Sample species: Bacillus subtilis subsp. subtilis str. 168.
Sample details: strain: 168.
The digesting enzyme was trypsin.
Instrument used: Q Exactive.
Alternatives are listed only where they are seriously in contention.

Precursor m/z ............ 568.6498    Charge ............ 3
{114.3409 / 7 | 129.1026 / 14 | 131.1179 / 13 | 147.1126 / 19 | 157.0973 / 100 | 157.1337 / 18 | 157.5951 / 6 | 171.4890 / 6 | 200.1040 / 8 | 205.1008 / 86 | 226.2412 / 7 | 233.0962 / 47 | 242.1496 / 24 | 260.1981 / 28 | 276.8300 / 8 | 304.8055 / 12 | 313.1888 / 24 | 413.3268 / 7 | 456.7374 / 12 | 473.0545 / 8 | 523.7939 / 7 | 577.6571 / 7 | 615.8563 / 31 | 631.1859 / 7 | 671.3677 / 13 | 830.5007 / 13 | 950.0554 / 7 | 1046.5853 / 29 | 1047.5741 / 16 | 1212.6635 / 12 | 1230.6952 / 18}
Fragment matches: 147.11 -> y(1), 260.20 -> y(2), 830.50 -> y(7), 1046.59 -> y(9), 523.79 -> y(9) 2+, 1230.70 -> y(11), 615.86 -> y(11) 2+, 233.10 -> b(2), 129.10 -> y(1)-H2O, 671.37 -> y(12)-NH3 2+, 205.10 -> a(2), 200.10 -> int. QA, 242.15 -> int. IQ, 313.19 -> int. IQA
ID: TMIQAITDALRTELK
ID confidence: high, 90%
Modifications: none
Chemical formula: C73H130N20O24S
Monoisotopic mass: 1702.9288 Da
Precursor mass error: -0.7 ppm
Explained intensity: 59%
Source protein: Pyruvate dehydrogenase E1 component subunit beta (pdhB, P21882)
Location: 5-19
Taxon: Bacillus subtilis
Measured neutral mass: 1702.928 Da
Specificity: one end was not made by the enzyme